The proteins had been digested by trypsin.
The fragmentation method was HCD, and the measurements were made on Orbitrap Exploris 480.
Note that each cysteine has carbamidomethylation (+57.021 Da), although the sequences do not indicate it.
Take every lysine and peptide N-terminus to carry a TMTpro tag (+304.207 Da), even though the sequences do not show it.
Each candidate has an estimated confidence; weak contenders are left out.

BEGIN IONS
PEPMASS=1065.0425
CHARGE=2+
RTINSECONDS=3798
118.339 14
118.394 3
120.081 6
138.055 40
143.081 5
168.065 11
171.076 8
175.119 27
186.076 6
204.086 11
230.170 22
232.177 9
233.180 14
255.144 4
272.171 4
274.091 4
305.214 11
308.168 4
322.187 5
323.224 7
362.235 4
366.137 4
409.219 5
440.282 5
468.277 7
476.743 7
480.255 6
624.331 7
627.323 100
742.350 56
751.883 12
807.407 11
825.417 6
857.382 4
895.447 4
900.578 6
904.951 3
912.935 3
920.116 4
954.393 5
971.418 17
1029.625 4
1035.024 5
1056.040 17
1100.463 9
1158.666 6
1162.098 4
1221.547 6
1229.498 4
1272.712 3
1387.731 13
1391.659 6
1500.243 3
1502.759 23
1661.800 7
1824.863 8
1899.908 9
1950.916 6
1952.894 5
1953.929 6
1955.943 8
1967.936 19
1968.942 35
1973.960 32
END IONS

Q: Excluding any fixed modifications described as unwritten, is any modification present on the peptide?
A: No modifications to list.

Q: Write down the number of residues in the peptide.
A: Residues: 12.

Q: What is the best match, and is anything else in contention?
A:
#1 YKEENDDFASFR (confidence 99%)

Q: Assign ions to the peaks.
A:
175.119 → y1
322.187 → y2
409.219 → y3
480.255 → y4
627.323 → y5
742.350 → y6
857.382 → y7
971.418 → y8
1100.463 → y9
1229.498 → y10
1661.800 → y11
468.277 → b1
900.578 → b2
1029.625 → b3
1158.666 → b4
1272.712 → b5
1387.731 → b6
1502.759 → b7
751.883 → b7^2+
825.417 → b8^2+
954.393 → y8-NH3
895.447 → b10-H2O^2+
440.282 → a1
1056.040 → precursor-H2O^2+
120.081 → imm(F)
305.214 → intact tag

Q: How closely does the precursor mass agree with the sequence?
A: The m/z calculates to 1065.0434, so the error is -0.8 ppm.

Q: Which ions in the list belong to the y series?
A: y1, y2, y3, y4, y5, y6, y7, y8, y9, y10 and y11.